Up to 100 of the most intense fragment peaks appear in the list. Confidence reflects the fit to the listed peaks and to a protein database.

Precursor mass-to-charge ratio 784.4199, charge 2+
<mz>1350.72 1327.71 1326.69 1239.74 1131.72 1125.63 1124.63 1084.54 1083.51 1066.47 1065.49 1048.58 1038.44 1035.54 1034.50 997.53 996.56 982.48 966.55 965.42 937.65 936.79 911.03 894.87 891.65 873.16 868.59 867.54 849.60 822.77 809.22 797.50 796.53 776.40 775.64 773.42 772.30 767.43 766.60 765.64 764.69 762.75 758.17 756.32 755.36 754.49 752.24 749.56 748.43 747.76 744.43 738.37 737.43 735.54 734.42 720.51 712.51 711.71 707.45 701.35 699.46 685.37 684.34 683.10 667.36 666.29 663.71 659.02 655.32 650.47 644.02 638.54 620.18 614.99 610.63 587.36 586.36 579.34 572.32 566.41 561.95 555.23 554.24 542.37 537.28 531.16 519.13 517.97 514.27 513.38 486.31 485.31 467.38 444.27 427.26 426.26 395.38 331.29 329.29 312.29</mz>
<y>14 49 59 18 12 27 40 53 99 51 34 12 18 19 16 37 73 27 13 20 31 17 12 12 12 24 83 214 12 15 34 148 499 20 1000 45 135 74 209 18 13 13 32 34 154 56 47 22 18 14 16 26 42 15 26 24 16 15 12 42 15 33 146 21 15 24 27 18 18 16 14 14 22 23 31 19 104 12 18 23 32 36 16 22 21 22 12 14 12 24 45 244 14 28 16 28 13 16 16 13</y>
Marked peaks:
m/z 426.26: b4-H2O
m/z 444.27: b4
m/z 485.31: y5
m/z 486.31: y5 iso1
m/z 555.23: b5-NH3
m/z 586.36: y6
m/z 587.36: y6 iso1
m/z 684.34: b6-NH3
m/z 685.37: b6-NH3 iso1
m/z 701.35: b6
m/z 720.51: y14²⁺
m/z 755.36: b7-NH3
m/z 756.32: b7-NH3 iso1
m/z 772.30: b7
m/z 773.42: b7 iso1
m/z 775.64: precursor-H2O²⁺
m/z 796.53: y8
m/z 797.50: y8 iso1
m/z 867.54: y9
m/z 868.59: y9 iso1
m/z 965.42: b9-NH3
m/z 966.55: b9-NH3 iso1
m/z 982.48: b9
m/z 996.56: y10
m/z 997.53: y10 iso1
m/z 1065.49: b10-H2O
m/z 1066.47: b10-NH3
m/z 1083.51: b10
m/z 1084.54: b10 iso1
m/z 1124.63: y11
m/z 1125.63: y11 iso1
m/z 1326.69: y13
m/z 1327.71: y13 iso1
Hits:
1) QLSDQEAPLTPGIAK - 99%
Mods: none
Precursor error: -0.1 ppm
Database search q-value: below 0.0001
Source protein: Uncharacterized protein (CGI_10028468, K1S2Y0)
Location: 191-205
Residues the ladder does not order: S3-D4, P8-L9, P11-K15

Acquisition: The sample material stems from Magallana gigas. Recorded for this sample: material: gill mitochondria; extract: phosphoprotein-enriched mitochondrial proteins. Proteins were digested with trypsin. Dissociation method: CID. The fragment scans are low resolution (about ±0.5 m/z).